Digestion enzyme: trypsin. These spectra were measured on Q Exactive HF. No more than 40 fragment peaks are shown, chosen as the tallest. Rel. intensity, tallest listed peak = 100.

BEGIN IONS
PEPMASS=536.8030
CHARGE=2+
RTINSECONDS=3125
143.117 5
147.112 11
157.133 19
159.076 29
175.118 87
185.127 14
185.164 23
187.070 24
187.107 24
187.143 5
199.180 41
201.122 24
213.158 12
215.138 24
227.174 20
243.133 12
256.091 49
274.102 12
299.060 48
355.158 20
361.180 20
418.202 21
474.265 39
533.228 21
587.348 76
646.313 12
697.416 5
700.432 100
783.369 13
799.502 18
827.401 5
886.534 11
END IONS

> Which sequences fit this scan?
DASVLLLAN(deam)R - 98%

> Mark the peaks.
y6+ 700.432 | y1+ 175.118 | y5+ 587.348 | b3-H2O+ 256.091 | int LL-CO 199.180 | y4+ 474.265 | a2+ 159.076 | b2+ 187.070 | int SV 187.107 | int VL-CO 185.164 | int LL 227.174 | y3+ 361.180 | b4-H2O+ 355.158 | int LA-CO 157.133 | y7+ 799.502 | int LA 185.127 | int VL 213.158 | b3+ 274.102 | y8+ 886.534

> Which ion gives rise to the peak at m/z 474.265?
The peak at m/z 474.265 is y4+: the last 4 residues (LANR), charge 1+.

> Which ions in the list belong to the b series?
b2 and b3.

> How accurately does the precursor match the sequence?
From the calculated m/z, 536.8035, an error of -0.9 ppm follows.

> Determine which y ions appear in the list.
y1, y3, y4, y5, y6, y7 and y8.